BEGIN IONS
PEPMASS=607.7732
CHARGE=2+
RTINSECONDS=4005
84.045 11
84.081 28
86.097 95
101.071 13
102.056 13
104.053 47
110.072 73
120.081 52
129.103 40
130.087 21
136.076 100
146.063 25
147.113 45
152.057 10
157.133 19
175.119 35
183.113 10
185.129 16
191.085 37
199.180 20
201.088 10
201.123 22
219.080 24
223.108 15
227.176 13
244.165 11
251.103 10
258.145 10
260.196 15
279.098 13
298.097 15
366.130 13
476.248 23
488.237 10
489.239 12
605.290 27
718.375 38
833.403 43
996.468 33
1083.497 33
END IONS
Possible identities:
1) MSYDLETAER - confident
Elemental formula: C50H79N13O20S
Precursor mass error: +2.8 ppm
Matched intensity: 56%
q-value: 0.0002
Species: Caenorhabditis elegans
Precursor neutral mass: 1213.532 Da
Residues whose order the peaks leave open: T7-E9
Annotated peaks:
- 175.12: y1
- 476.25: y4
- 605.29: y5
- 718.38: y6
- 833.40: y7
- 996.47: y8
- 1083.50: y9
- 219.08: b2
- 191.09: a2
- 201.09: internal AE
- 223.11: internal SY-28
- 251.10: internal SY
- 279.10: internal YD
- 366.13: internal SYD
- 84.05: immonium E-18
- 86.10: immonium L/I
- 102.06: immonium E
- 104.05: immonium M
- 136.08: immonium Y

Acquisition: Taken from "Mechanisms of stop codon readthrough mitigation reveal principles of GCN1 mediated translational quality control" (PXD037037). Species listed for the study: Caenorhabditis elegans and Homo sapiens. The proteins underwent trypsin digestion. Peptides were fragmented with HCD and the spectra were recorded on Q Exactive HF.